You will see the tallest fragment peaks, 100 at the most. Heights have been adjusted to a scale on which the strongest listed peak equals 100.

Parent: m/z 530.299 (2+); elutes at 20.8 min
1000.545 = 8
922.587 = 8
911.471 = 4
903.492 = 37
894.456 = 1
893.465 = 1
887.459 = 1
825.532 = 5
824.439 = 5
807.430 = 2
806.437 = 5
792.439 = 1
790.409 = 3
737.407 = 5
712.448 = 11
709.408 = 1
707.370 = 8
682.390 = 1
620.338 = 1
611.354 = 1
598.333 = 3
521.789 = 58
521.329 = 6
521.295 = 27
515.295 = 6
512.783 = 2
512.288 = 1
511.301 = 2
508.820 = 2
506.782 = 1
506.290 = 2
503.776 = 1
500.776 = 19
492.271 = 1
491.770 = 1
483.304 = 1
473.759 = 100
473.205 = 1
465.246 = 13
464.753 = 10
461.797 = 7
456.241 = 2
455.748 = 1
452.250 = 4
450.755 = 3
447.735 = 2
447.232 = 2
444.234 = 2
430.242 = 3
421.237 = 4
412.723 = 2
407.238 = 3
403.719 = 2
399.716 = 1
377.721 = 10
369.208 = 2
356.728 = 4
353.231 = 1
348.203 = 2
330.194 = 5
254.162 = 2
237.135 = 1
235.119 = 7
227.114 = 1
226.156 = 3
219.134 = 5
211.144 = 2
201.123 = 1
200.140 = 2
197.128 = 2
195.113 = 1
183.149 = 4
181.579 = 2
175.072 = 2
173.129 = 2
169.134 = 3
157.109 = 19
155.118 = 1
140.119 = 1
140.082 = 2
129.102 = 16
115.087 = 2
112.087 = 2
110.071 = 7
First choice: RPVSASRSSL
Estimated confidence: 99%
Mods: none
Molecular formula: C43H78N16O15
Explained intensity: 40%
Cleavages seen: 9 of 9
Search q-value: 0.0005
Source protein: Emerin (EMD, P50402)
Organism: Homo sapiens
Neutral mass: 1058.583 Da
Ions assigned: y2 = 219.134 | y6 = 620.338 | y7 = 707.370 | y8 = 806.437 | y8^2 = 403.719 | y9 = 903.492 | y9^2 = 452.250 | b2 = 254.162 | b3 = 353.231 | b5 = 511.301 | b6 = 598.333 | b7^2 = 377.721 | b8^2 = 421.237 | b9^2 = 464.753 | y2-H2O = 201.123 | b2-NH3 = 237.135 | b7-NH3 = 737.407 | b7-NH3^2 = 369.208 | b8-NH3 = 824.439 | b8-NH3^2 = 412.723 | b9-NH3 = 911.471 | b9-H2O^2 = 455.748 | b9-NH3^2 = 456.241 | a5 = 483.304 | p-H2O^2 = 521.295 | p-NH3^2 = 521.789 | imm(R-NH3) = 112.087

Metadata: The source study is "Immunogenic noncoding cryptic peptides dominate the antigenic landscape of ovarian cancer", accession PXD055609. The biological source of the sample is Homo sapiens. Conditions of this sample: clinical group: metastatic ovarian cancer; extract: HLA class I immunopeptidome. Note that the peptides were measured with no protease digestion. Which instrument and fragmentation? Orbitrap Eclipse and HCD.